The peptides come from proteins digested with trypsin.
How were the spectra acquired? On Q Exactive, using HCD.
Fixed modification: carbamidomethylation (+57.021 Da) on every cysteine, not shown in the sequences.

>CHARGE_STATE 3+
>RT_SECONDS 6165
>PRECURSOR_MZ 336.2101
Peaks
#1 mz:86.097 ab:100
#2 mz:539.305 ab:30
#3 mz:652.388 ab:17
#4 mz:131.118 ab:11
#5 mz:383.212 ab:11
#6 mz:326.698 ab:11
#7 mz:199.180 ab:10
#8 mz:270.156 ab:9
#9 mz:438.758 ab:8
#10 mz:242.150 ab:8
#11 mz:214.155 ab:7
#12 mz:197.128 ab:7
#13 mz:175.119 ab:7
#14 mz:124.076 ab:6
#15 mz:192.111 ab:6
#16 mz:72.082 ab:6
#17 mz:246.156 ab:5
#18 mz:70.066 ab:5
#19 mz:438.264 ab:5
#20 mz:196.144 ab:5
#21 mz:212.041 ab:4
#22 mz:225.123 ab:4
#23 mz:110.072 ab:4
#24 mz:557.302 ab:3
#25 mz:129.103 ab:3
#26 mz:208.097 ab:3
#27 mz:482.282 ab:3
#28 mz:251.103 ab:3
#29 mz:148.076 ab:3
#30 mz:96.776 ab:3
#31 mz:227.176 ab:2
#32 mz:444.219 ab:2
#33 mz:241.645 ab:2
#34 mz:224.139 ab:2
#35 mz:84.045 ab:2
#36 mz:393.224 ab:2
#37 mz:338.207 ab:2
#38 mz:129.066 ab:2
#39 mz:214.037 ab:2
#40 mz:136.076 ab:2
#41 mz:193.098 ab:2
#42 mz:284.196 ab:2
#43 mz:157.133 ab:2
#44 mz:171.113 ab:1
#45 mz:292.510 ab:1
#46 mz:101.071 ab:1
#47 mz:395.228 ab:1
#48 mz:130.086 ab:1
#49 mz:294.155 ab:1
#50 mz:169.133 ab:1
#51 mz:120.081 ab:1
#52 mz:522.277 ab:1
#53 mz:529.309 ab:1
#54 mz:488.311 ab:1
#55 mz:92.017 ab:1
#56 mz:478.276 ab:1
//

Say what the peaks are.
y1+ +R	175.119
y2+ +A	246.156
y3+ +H	383.212
y3++	192.111
y4+ +V	482.282
y4++	241.645
y5+ +G	539.305
y5++	270.156
y6+ +L	652.388
y6++	326.698
b2+ +LQ	242.150
y5-NH3+	522.277
y8-NH3++	438.758
b2-H2O+	224.139
b2-NH3+	225.123
b3-NH3+	338.207
a2+	214.155
LG internal	171.113
IL-CO internal	199.180
IL internal	227.176
ILG internal	284.196
GVH internal	294.155
immonium V	72.082
immonium Q-NH3	84.045
immonium L/I	86.097
immonium Q	101.071
immonium H	110.072

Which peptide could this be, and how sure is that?
LQILGVHAR
Probability: 0.99
Alternative assignments: nothing close

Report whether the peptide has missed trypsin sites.
No missed cleavages.

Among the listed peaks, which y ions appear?
y1, y2, y3, y4, y5 and y6.

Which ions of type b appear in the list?
b2.